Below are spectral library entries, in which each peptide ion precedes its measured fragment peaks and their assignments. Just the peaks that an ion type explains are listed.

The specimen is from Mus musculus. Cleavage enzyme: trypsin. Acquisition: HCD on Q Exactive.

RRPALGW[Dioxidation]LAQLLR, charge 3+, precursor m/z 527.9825
(112.09 6) (imm. R-NH3)|(157.11 9) (b_2++)|(158.09 9) (y_1-NH3)|(159.09 33) (imm. W)|(175.12 100) (y_1)|(199.18 8) (int. LL-CO)
(227.18 6) (int. LL)|(254.16 7) (int. RP)|(271.18 6) (y_2-NH3)|(288.20 6) (y_2)|(401.29 18) (y_3)|(426.73 15) (b_7-NH3++)
(435.24 21) (b_7++)|(464.27 25) (b_4-NH3)|(491.79 6) (b_8++)|(522.31 26) (precursor-NH3+++)|(591.33 70) (b_10++)|(600.38 64) (y_5)
(639.36 5) (b_11-NH3++)|(647.87 41) (b_11++)|(651.40 20) (b_6)|(704.41 28) (b_12++)|(852.44 23) (b_7-NH3)|(914.51 36) (y_7-NH3)
(988.55 19) (y_8)|(1269.73 7) (y_11)
Est. probability: 0.90